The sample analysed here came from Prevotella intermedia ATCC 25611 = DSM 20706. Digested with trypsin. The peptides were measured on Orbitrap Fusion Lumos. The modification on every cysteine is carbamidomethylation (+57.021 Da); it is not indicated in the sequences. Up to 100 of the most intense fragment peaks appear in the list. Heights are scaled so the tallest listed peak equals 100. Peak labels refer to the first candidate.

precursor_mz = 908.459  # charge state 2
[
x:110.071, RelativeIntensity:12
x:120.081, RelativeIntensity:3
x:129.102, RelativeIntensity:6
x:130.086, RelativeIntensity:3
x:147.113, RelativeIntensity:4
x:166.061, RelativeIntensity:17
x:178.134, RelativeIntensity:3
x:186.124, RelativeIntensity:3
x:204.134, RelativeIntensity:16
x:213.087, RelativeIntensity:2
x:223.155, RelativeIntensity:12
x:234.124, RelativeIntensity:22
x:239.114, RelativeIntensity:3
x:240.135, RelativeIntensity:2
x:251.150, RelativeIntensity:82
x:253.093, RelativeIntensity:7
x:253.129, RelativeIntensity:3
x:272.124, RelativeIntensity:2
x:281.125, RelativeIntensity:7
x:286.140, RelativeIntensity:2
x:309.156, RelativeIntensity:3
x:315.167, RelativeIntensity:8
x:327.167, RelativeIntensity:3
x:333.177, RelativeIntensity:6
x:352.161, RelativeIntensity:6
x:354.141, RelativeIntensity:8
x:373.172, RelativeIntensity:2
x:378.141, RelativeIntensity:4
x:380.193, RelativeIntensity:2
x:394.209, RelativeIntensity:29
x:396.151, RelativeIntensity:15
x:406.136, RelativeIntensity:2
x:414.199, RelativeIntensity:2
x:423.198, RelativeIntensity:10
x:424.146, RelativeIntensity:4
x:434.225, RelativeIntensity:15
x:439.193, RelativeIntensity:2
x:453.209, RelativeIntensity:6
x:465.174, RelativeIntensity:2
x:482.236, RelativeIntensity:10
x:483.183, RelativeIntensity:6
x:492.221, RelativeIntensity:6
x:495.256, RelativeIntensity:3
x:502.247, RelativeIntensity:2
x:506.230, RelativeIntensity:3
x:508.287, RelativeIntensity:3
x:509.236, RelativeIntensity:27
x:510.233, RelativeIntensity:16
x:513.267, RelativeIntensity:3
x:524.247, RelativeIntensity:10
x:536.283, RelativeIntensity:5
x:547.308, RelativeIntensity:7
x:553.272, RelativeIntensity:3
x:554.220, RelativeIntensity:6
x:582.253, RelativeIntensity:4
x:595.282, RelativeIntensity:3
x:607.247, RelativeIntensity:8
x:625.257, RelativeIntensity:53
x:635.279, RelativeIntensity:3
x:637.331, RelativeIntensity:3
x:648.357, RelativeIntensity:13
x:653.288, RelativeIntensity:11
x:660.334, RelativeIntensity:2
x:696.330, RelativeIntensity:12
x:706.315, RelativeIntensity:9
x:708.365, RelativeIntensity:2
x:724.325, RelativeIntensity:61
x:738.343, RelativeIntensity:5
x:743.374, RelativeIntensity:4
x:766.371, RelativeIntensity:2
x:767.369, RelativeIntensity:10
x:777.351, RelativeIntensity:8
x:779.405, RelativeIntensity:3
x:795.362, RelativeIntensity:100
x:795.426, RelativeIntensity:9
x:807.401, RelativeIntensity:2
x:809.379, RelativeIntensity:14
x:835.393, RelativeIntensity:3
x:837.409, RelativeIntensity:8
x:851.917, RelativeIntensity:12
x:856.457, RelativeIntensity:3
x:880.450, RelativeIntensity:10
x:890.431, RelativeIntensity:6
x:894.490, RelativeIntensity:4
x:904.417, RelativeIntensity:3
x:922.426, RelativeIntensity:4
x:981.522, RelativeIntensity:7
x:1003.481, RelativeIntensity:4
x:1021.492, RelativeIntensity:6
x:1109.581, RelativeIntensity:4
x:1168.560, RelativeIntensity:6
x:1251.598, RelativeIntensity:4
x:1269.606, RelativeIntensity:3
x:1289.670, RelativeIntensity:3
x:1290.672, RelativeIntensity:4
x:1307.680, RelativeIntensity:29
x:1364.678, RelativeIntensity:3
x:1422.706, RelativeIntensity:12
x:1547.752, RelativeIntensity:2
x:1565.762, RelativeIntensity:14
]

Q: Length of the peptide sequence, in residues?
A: 16 residues.

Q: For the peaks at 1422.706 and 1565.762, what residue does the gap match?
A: The two peaks differ by 143.056; this matches glutamate (E) with methylation, residue mass 143.058.

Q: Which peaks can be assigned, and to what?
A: 147.113 (y1+), 204.134 (y2+), 333.177 (y3+), 434.225 (y4+), 547.308 (y5+), 648.357 (y6+), 795.426 (y7+), 894.490 (y8+), 981.522 (y9+), 1109.581 (y10+), 1307.680 (y12+), 1422.706 (y13+), 1565.762 (y14+), 851.917 (y15++), 251.150 (b2+), 394.209 (b3+), 509.236 (b4+), 835.393 (b7+), 922.426 (b8+), 1021.492 (b9+), 1168.560 (b10+), 1269.606 (b11+), 129.102 (y1-H2O+), 130.086 (y1-NH3+), 186.124 (y2-H2O+), 315.167 (y3-H2O+), 1289.670 (y12-H2O+), 1547.752 (y14-H2O+), 904.417 (b8-H2O+), 1003.481 (b9-H2O+), 502.247 (b9-H2O++), 1251.598 (b11-H2O+), 1364.678 (b12-H2O+), 223.155 (a2+), 807.401 (a7+), 213.087 (int. DP), 253.129 (int. HE[+14.0157]-CO), 281.125 (int. HE[+14.0157]), 309.156 (int. PTQ-H2O), 327.167 (int. PTQ), 378.141 (int. HE[+14.0157]D-H2O), 396.151 (int. HE[+14.0157]D), 414.199 (int. PTQS), 513.267 (int. PTQSV), 660.334 (int. PTQSVF), 110.071 (Imm-H), 120.081 (Imm-F), 1290.672 (y12-H2O+ iso1)

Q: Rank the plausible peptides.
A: LHE[+14.0157]DPTQSVFTLTEGK (confidence 90%)

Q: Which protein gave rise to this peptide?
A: Uncharacterized protein (CLI71_01770, A0A2A6EIA8), residues 36 to 51 (shared; other genes: 7).

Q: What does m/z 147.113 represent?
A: The peak at m/z 147.113 comes from y1+, that is, the last residue (K), charge 1+.